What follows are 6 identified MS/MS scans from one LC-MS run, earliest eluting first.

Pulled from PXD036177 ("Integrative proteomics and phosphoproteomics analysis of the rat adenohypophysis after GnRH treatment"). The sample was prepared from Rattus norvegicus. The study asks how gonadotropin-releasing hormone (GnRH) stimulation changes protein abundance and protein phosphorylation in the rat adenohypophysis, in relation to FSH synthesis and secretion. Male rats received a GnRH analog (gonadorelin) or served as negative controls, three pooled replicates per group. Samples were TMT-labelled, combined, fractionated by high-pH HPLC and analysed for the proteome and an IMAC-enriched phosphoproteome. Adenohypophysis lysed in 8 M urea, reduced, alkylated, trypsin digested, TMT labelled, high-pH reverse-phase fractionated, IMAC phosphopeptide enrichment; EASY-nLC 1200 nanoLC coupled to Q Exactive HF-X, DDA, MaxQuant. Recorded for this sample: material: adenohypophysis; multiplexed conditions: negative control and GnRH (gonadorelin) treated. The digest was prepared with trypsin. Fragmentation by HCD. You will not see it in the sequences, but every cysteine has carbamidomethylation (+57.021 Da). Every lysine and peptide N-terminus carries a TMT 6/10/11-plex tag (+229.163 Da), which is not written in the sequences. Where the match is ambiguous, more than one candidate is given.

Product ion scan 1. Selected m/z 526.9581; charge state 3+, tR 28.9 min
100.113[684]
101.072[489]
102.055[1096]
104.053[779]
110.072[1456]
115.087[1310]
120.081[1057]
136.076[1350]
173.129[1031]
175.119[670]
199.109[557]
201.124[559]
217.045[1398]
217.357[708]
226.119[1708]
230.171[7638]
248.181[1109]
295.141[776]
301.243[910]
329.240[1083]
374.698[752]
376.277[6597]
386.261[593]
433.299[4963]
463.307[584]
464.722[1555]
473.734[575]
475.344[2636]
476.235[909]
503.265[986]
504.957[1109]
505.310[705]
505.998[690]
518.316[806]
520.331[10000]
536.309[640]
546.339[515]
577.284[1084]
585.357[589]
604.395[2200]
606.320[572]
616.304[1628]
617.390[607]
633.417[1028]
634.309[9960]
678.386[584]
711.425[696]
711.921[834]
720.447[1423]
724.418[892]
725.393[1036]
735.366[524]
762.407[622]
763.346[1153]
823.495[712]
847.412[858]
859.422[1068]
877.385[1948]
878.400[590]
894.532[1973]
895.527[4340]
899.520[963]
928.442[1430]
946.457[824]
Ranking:
1) MDTGPQSLSGK - near certain, 99%
PTMs: only the fixed ones
Mass error: +2.3 ppm
Bond coverage: 8 of 10
Order not shown by the fragments: M1-D2, P5-Q6
Peak annotations: 376.277 -> y1 +K; 433.299 -> y2 +G; 520.331 -> y3 +S; 633.417 -> y4 +L; 720.447 -> y5 +S; 476.235 -> b2 +MD; 577.284 -> b3 +T; 634.309 -> b4 +G; 859.422 -> b6 +PQ; 946.457 -> b7 +S; 616.304 -> b4-H2O; 928.442 -> b7-H2O; 173.129 -> internal SL-CO; 201.124 -> internal SL; 226.119 -> internal PQ; 101.072 -> Q immonium; 104.053 -> M immonium; 230.171 -> intact tag

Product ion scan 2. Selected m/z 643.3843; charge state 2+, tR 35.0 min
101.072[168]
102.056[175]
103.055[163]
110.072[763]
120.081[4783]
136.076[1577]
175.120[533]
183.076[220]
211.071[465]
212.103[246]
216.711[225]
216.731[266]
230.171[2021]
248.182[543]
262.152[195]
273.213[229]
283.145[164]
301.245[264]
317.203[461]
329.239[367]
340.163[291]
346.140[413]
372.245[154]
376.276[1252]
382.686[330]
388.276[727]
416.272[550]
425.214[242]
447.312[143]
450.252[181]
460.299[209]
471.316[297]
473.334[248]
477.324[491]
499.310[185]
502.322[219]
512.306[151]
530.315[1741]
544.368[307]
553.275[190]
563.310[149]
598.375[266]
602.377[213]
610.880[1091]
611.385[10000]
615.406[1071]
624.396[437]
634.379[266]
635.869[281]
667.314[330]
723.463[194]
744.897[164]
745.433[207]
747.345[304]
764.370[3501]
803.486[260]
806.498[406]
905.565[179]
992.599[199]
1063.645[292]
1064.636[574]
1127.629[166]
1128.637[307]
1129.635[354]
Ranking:
1) SVM[+15.9949]VFTK - near certain, 99%
PTMs: oxidation on M3
Mass error: +1.8 ppm
Bond coverage: 6 of 6
Order not shown by the fragments: none
Peak annotations: 376.276 -> y1 +K; 477.324 -> y2 +T; 624.396 -> y3 +F; 723.463 -> y4 +V; 317.203 -> b1 +S; 416.272 -> b2 +V; 563.310 -> b3 +M[+15.9949]; 460.299 -> y2-NH3; 806.498 -> y5-CH4SO; 905.565 -> y6-CH4SO; 499.310 -> b3-CH4SO; 598.375 -> b4-CH4SO; 388.276 -> a2; 611.385 -> parent-CH4SO²⁺; 634.379 -> parent-H2O²⁺; 120.081 -> F immonium; 230.171 -> intact tag

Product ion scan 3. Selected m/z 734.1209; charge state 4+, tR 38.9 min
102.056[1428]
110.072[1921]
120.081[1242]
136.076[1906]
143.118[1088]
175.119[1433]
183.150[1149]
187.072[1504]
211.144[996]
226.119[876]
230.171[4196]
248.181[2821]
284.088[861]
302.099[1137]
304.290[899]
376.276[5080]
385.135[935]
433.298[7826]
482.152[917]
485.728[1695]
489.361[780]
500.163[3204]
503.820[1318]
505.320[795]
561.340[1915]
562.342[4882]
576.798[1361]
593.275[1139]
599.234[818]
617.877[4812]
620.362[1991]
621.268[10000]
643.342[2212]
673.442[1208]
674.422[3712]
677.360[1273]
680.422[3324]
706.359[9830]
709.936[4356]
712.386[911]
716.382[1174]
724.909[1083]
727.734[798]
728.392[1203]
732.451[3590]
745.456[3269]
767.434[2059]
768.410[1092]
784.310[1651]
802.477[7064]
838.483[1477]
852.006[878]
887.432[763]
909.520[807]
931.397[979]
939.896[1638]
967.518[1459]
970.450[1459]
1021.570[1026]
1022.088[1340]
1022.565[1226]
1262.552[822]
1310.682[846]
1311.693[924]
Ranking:
1) HGSGAESDYENTQSGEPLLGLEGK - very likely, 90%
PTMs: only the fixed ones
Mass error: +3.0 ppm
Bond coverage: 7 of 23
Order not shown by the fragments: H1-D8, Y9-E10, N11-E16, P17-L19, G20-L21
Peak annotations: 376.276 -> y1 +K; 433.298 -> y2 +G; 562.342 -> y3 +E; 732.451 -> y5 +GL; 970.450 -> b8; 485.728 -> b8²⁺; 1262.552 -> b10 +YE; 939.896 -> b16²⁺; 931.397 -> b16-NH3²⁺; 102.056 -> E immonium; 110.072 -> H immonium; 136.076 -> Y immonium; 230.171 -> intact tag

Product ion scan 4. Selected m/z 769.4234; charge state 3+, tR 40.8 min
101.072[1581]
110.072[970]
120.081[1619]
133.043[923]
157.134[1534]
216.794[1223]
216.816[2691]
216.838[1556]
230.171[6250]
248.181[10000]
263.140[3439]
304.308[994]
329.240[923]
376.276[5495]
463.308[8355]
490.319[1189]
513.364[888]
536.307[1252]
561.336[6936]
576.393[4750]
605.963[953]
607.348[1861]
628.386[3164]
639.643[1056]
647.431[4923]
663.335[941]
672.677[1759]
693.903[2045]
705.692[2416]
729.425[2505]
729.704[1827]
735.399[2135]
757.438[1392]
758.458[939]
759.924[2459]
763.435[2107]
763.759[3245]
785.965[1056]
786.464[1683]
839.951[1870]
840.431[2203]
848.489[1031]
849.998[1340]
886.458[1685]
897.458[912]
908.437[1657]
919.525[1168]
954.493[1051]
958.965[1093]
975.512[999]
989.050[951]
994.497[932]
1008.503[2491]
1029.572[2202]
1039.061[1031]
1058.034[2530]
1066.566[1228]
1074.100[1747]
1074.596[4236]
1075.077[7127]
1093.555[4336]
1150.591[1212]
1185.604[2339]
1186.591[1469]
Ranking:
1) GLIDEANQDFTNRINK - very likely, 90%
PTMs: only the fixed ones
Mass error: +2.2 ppm
Bond coverage: 6 of 15
Order not shown by the fragments: G1-I3, A6-D9, F10-I14
Peak annotations: 376.276 -> y1 +K; 490.319 -> y2 +N; 561.336 -> y7²⁺; 839.951 -> y12²⁺; 897.458 -> y13²⁺ +D; 513.364 -> b3 +GLI; 628.386 -> b4 +D; 757.438 -> b5 +E; 1185.604 -> b9; 763.435 -> parent-H2O³⁺; 763.759 -> parent-NH3³⁺; 101.072 -> Q immonium; 120.081 -> F immonium; 230.171 -> intact tag

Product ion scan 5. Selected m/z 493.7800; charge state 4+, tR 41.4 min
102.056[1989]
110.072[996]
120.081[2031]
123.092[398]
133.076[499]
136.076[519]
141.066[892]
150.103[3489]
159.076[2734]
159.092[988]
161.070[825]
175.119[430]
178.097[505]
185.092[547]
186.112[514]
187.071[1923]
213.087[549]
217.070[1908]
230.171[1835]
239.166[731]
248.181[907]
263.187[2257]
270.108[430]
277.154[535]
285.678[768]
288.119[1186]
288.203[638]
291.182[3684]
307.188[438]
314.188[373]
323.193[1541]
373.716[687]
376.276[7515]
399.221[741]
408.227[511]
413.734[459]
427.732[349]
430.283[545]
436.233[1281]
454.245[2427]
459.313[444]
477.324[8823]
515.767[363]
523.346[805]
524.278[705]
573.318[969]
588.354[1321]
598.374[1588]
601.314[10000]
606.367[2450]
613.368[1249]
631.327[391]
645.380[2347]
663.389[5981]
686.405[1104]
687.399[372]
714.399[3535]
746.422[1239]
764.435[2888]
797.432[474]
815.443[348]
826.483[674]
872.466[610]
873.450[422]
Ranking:
1) LSPALDVASDNHFK - near certain, 99%
PTMs: only the fixed ones
Mass error: +3.9 ppm
Bond coverage: 7 of 13
Order not shown by the fragments: L1-S2, P3-A4, A8-H12
Peak annotations: 376.276 -> y1 +K; 523.346 -> y2 +F; 524.278 -> y7²⁺; 631.327 -> y9²⁺ +DV; 430.283 -> b2 +LS; 598.374 -> b4 +PA; 826.483 -> b6 +LD; 436.233 -> y5-H2O²⁺; 515.767 -> y7-NH3²⁺; 110.072 -> H immonium; 120.081 -> F immonium; 230.171 -> intact tag

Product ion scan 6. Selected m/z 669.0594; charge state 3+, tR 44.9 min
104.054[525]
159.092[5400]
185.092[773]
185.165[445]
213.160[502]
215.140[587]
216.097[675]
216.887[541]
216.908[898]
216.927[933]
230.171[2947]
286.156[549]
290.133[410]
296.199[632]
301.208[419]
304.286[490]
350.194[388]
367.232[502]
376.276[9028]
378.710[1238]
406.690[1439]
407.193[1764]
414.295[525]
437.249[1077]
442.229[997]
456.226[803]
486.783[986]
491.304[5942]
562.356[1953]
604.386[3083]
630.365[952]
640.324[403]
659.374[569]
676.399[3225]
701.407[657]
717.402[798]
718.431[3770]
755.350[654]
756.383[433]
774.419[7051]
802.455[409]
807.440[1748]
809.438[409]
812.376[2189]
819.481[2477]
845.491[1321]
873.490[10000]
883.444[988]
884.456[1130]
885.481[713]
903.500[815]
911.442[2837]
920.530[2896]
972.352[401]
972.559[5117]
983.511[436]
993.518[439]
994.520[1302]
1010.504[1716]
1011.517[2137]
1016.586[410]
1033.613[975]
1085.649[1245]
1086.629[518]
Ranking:
1) AISESGVVLTTNLDK - near certain, 99%
PTMs: only the fixed ones
Mass error: +2.7 ppm
Bond coverage: 13 of 14
Order not shown by the fragments: S3-E4
Peak annotations: 376.276 -> y1 +K; 491.304 -> y2 +D; 604.386 -> y3 +L; 718.431 -> y4 +N; 819.481 -> y5 +T; 920.530 -> y6 +T; 1033.613 -> y7 +L; 301.208 -> b1 +A; 414.295 -> b2 +I; 630.365 -> b4 +SE; 717.402 -> b5 +S; 774.419 -> b6 +G; 873.490 -> b7 +V; 972.559 -> b8 +V; 1085.649 -> b9 +L; 701.407 -> y4-NH3; 802.455 -> y5-NH3; 903.500 -> y6-NH3; 1016.586 -> y7-NH3; 845.491 -> a7; 185.165 -> internal VL-CO; 213.160 -> internal VL; 215.140 -> internal LT; 216.097 -> internal TN; 230.171 -> intact tag